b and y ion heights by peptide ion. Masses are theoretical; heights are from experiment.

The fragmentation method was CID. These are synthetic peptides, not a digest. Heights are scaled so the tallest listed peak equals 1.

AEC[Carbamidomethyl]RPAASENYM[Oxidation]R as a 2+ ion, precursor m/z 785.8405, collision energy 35
-----
1396.562: 0.05 "b12"
1249.527: 0.04 "b11"
1086.463: 0.03 "b10"
1054.462: 0.23 "y9"
972.420: 0.18 "b9"
886.372: 0.02 "y7"
843.378: 0.02 "b8"
815.335: 0.02 "y6"
756.346: 0.07 "b7"
750.322: 0.17 "y12^2"
728.303: 0.03 "y5"
685.801: 1.00 "y11^2"
625.267: 0.02 "b11^2"
614.271: 0.10 "b5"
599.261: 0.11 "y4"
527.735: 0.02 "y9^2"
517.219: 0.16 "b4"
486.714: 0.01 "b9^2"
485.218: 0.01 "y3"
422.193: 0.01 "b8^2"
378.677: 0.01 "b7^2"
361.118: 0.01 "b3"
343.158: 0.01 "b6^2"
322.154: 0.01 "y2"
-----

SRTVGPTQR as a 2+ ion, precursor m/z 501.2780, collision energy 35
-----
914.517: 0.01 "y8"
827.437: 0.79 "b8"
758.416: 1.00 "y7"
699.378: 0.31 "b7"
657.368: 0.51 "y6"
598.331: 0.07 "b6"
558.299: 0.86 "y5"
501.278: 0.04 "y4"
457.762: 0.27 "y8^2"
444.257: 0.40 "b4"
414.222: 0.19 "b8^2"
404.225: 0.06 "y3"
379.711: 0.03 "y7^2"
350.193: 0.06 "b7^2"
345.188: 0.16 "b3"
329.188: 0.06 "y6^2"
303.178: 0.11 "y2"
251.143: 0.04 "y4^2"
244.140: 0.30 "b2"
175.119: 0.82 "y1"
-----

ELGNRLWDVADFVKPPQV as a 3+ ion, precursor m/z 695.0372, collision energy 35
-----
1515.759: 0.01 "b13"
1416.691: 0.01 "b12"
1269.622: 0.01 "b11"
1214.642: 0.01 "y11"
1154.595: 0.01 "b10"
1099.615: 0.03 "y10"
1083.558: 0.02 "b9"
1000.546: 0.06 "y9"
984.490: 0.08 "b8"
983.513: 0.06 "b17^2"
977.531: 0.06 "y17^2"
929.509: 0.10 "y8"
920.989: 0.29 "y16^2"
919.483: 0.03 "b16^2"
892.478: 0.04 "y15^2"
869.463: 0.02 "b7"
835.457: 0.03 "y14^2"
822.431: 0.07 "b14^2"
814.482: 0.08 "y7"
758.383: 0.09 "b13^2"
757.406: 0.02 "y13^2"
708.849: 0.08 "b12^2"
683.383: 0.14 "b6"
667.414: 1.00 "y6"
635.315: 0.20 "b11^2"
607.824: 0.14 "y11^2"
577.801: 0.08 "b10^2"
570.299: 0.05 "b5"
568.345: 0.12 "y5"
550.311: 0.04 "y10^2"
542.283: 0.07 "b9^2"
492.749: 0.05 "b8^2"
465.258: 0.03 "y8^2"
440.250: 0.05 "y4"
435.235: 0.02 "b7^2"
414.198: 0.06 "b4"
343.198: 0.02 "y3"
342.195: 0.03 "b6^2"
334.211: 0.05 "y6^2"
300.155: 0.01 "b3"
246.145: 0.01 "y2"
243.134: 0.06 "b2"
-----

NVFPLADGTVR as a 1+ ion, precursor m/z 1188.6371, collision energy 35
-----
1074.594: 0.04 "y10"
1014.525: 0.02 "b10"
975.526: 0.05 "y9"
915.457: 0.02 "b9"
828.457: 0.12 "y8"
814.409: 0.01 "b8"
757.388: 0.01 "b7"
731.405: 0.01 "y7"
642.361: 0.02 "b6"
618.321: 0.03 "y6"
571.324: 0.01 "b5"
547.283: 0.04 "y5"
458.240: 0.01 "b4"
432.257: 1.00 "y4"
375.235: 0.01 "y3"
361.187: 0.01 "b3"
-----

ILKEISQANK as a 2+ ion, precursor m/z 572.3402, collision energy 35
-----
1030.589: 0.02 "y9"
997.568: 0.07 "b9"
917.505: 0.48 "y8"
883.525: 0.09 "b8"
812.488: 0.05 "b7"
789.410: 0.78 "y7"
684.429: 0.03 "b6"
660.367: 0.38 "y6"
597.397: 0.15 "b5"
547.283: 0.35 "y5"
515.798: 0.36 "y9^2"
499.287: 0.02 "b9^2"
484.313: 0.22 "b4"
459.256: 1.00 "y8^2"
442.266: 0.04 "b8^2"
355.270: 0.10 "b3"
332.193: 0.05 "y3"
299.202: 0.01 "b5^2"
261.156: 0.04 "y2"
227.175: 0.07 "b2"
-----

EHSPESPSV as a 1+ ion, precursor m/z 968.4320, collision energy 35
-----
851.353: 0.08 "b8"
839.389: 0.06 "y8"
764.321: 0.01 "b7"
702.330: 0.73 "y7"
667.268: 0.21 "b6"
615.298: 1.00 "y6"
580.236: 0.04 "b5"
518.246: 0.02 "y5"
451.194: 0.01 "b4"
389.203: 0.16 "y4"
354.141: 0.06 "b3"
302.171: 0.12 "y3"
-----

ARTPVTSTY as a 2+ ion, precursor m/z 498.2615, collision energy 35
-----
814.442: 1.00 "b8"
768.377: 0.14 "y7"
713.394: 0.34 "b7"
667.330: 0.08 "y6"
626.362: 0.41 "b6"
570.277: 0.01 "y5"
525.314: 0.55 "b5"
471.209: 0.53 "y4"
462.743: 0.03 "y8^2"
426.246: 0.01 "b4"
407.725: 0.51 "b8^2"
370.161: 0.25 "y3"
357.201: 0.02 "b7^2"
329.193: 0.09 "b3"
313.685: 0.03 "b6^2"
283.129: 0.31 "y2"
228.146: 0.07 "b2"
213.627: 0.01 "b4^2"
182.081: 0.47 "y1"
-----

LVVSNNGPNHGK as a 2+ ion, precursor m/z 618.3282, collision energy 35
-----
1089.544: 0.01 "b11"
1032.522: 0.09 "b10"
1023.497: 0.20 "y10"
924.428: 0.31 "y9"
895.463: 0.02 "b9"
837.396: 0.10 "y8"
781.420: 0.02 "b8"
723.353: 0.12 "y7"
684.367: 0.02 "b7"
627.346: 0.05 "b6"
609.310: 1.00 "y6"
552.289: 0.07 "y5"
516.765: 0.02 "b10^2"
512.252: 0.51 "y10^2"
462.718: 0.08 "y9^2"
455.236: 0.12 "y4"
419.202: 0.02 "y8^2"
399.260: 0.03 "b4"
341.193: 0.03 "y3"
312.228: 0.03 "b3"
213.160: 0.08 "b2"
204.134: 0.01 "y2"
-----